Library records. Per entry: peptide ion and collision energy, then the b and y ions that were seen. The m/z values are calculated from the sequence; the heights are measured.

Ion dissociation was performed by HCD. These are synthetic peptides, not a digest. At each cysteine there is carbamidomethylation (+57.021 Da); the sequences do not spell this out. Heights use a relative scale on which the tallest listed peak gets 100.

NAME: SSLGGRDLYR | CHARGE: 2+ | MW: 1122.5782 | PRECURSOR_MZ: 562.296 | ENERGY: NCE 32
m/z	rel. int.	ion
175.071	26.9	b2
175.119	91.3	y1
288.155	1.5	b3
338.182	10.7	y2
345.177	3.7	b4
390.212	3.0	y6^2
418.722	7.9	y7^2
451.266	100.0	y3
475.264	13.8	y8^2
518.780	9.1	y9^2
558.299	9.7	b6
566.293	19.0	y4
673.326	97.4	b7
786.410	21.8	b8
836.437	6.7	y7
949.474	53.9	b9
$$$$

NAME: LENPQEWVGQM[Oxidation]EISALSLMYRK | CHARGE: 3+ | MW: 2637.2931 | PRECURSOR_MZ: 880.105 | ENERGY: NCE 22
m/z	rel. int.	ion
243.134	37.4	b2
357.177	64.1	b3
582.288	5.4	b5
711.331	14.3	b6
729.378	5.3	y12^2
793.407	11.9	y13^2
821.918	52.5	y14^2
871.452	48.1	y15^2
897.410	8.7	b7
964.492	40.4	y16^2
996.479	12.6	b8
1029.013	23.0	y17^2
1093.043	8.3	y18^2
1141.569	100.0	y19^2
1198.590	27.3	y20^2
$$$$

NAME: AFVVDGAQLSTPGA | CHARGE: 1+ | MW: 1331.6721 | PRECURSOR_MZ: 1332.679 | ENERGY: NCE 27
m/z	rel. int.	ion
244.129	22.2	y3
318.181	24.3	b3
417.250	14.9	b4
532.277	14.5	b5
589.298	16.8	b6
660.335	54.9	b7
673.352	14.3	y7
788.394	71.0	b8
901.478	100.0	b9
988.510	15.0	b10
1089.557	14.4	b11
$$$$

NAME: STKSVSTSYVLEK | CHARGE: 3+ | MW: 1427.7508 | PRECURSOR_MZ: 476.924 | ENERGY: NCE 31
m/z	rel. int.	ion
147.113	60.5	y1
189.087	28.6	b2
244.658	4.3	y4^2
276.155	43.6	y2
295.661	3.8	b6^2
317.182	7.3	b3
326.189	10.3	y5^2
389.239	95.9	y3
404.214	15.3	b4
488.308	100.0	y4
503.282	27.7	b5
513.279	4.0	y9^2
590.314	26.8	b6
620.843	6.7	y11^2
651.371	83.3	y5
691.362	9.1	b7
738.403	75.6	y6
778.394	11.9	b8
839.451	25.3	y7
926.483	3.8	y8
941.457	3.0	b9
1112.583	3.2	y10
$$$$

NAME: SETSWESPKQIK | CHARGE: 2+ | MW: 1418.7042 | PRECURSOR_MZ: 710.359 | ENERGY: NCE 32
m/z	rel. int.	ion
147.113	25.5	y1
217.082	100.0	b2
260.197	16.3	y2
318.130	25.6	b3
388.255	16.7	y3
405.162	7.2	b4
508.282	15.6	y8^2
516.350	9.8	y4
551.798	23.3	y9^2
602.322	35.6	y10^2
613.403	66.2	y5
666.843	3.7	y11^2
700.435	87.7	y6
720.284	2.9	b6
829.478	84.8	y7
1015.557	65.8	y8
1102.589	55.2	y9
1160.522	12.0	b10
1203.637	33.8	y10
1273.606	7.1	b11
$$$$

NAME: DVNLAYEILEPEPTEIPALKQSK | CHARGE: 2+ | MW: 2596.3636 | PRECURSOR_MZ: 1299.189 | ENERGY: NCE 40
m/z	rel. int.	ion
147.113	9.4	y1
215.103	29.2	b2
234.145	6.5	y2
329.146	100.0	b3
362.203	10.0	y3
442.230	45.5	b4
490.298	17.7	y4
513.267	31.2	b5
603.382	13.3	y5
606.353	5.5	y11^2
676.330	10.9	b6
771.472	97.2	y7
805.373	14.7	b7
884.556	9.8	y8
1211.699	10.6	y11
1437.795	7.6	y13
$$$$